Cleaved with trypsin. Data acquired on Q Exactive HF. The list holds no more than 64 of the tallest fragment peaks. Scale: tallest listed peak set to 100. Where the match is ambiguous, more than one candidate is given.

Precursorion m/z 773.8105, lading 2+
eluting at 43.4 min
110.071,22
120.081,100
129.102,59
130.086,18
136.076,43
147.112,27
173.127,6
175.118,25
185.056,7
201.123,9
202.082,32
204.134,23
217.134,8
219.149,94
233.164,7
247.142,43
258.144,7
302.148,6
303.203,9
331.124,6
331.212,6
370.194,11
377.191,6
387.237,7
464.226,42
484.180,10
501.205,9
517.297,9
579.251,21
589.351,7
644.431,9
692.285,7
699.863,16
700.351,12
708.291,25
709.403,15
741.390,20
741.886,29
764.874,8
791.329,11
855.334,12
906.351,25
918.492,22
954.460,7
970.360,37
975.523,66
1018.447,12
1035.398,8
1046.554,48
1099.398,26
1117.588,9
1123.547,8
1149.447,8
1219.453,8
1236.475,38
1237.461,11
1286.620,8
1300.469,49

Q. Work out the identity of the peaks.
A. 120.081 immonium F, 175.118 y1, 219.149 a2, 247.142 b2, 331.124 internal SNE, 377.191 y2, 464.226 y3, 579.251 y4, 692.285 b6, 708.291 y5, 791.329 y6-CH4SO, 855.334 y6, 906.351 y7-CH4SO, 970.360 y7, 1035.398 y8-CH4SO, 1099.398 y8, 1236.475 y10-CH4SO, 1300.469 y10

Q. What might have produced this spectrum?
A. {"VFSNEDM(+15.99)EDSW(+15.99)R": "good"}

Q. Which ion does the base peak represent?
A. Identity of m/z 120.081: immonium F - the immonium ion of phenylalanine.

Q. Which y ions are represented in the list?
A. y1, y2, y3, y4, y5, y6, y7, y8 and y10.

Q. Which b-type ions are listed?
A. b2 and b6.

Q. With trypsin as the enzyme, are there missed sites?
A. No.